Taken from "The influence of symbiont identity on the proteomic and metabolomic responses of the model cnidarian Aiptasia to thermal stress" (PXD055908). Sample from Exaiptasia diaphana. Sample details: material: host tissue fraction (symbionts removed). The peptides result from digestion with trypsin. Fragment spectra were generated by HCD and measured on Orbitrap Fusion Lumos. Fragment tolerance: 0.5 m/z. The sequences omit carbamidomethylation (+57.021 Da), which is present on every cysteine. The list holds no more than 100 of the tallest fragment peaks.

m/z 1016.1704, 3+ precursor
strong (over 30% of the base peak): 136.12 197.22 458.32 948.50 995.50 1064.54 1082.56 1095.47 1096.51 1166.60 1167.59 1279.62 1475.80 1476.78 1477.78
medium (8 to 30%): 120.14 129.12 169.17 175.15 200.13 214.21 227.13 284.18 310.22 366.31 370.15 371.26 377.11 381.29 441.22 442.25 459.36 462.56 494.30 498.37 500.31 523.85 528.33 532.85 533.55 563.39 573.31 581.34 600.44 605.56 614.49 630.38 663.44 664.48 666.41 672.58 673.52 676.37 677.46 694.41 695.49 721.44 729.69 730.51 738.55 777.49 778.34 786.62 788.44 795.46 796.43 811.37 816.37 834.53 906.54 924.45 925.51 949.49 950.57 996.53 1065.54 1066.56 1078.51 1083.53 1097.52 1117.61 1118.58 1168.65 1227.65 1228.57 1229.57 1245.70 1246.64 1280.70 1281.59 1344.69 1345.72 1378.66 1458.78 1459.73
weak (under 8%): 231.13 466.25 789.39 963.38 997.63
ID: IDHQSITEASYVNIPVIAFCNTDSPVR
Chance of being right: 0.99
Modified residues: only the fixed ones | Molecular formula: C133H208N36O44S | Mass error: +0.9 ppm | Matched intensity: 61% | Backbone bonds with an ion: 21 of 26 | Source protein: Small ribosomal subunit protein uS2 (A0A913XE13) | Protein positions: 129-155 | Neutral mass: 3045.489 Da
Assignments: [(120.14, "imm. F"), (136.12, "imm. Y"), (175.15, "y1"), (366.31, "b3"), (371.26, "y3"), (458.32, "y4"), (459.36, "y4 isotope"), (466.25, "a4"), (494.30, "b4"), (498.37, "b9(2+)"), (573.31, "y5"), (581.34, "b5"), (666.41, "a6"), (676.37, "b6-H2O"), (694.41, "b6"), (738.55, "y13(2+)"), (777.49, "b14-H2O(2+) or b7-H2O"), (786.62, "b14(2+)"), (788.44, "y7"), (789.39, "y7 isotope"), (795.46, "b7"), (924.45, "b8"), (925.51, "b8 isotope"), (948.50, "y8"), (949.49, "y8 isotope"), (995.50, "b9"), (996.53, "b9 isotope"), (1064.54, "b10-H2O"), (1078.51, "y9-NH3"), (1082.56, "b10"), (1083.53, "b10 isotope"), (1095.47, "y9"), (1096.51, "y9 isotope"), (1166.60, "y10"), (1167.59, "y10 isotope"), (1227.65, "b11-H2O"), (1245.70, "b11"), (1279.62, "y11"), (1280.70, "y11 isotope"), (1344.69, "b12"), (1345.72, "b12 isotope"), (1378.66, "y12"), (1475.80, "y13"), (1476.78, "y13 isotope")]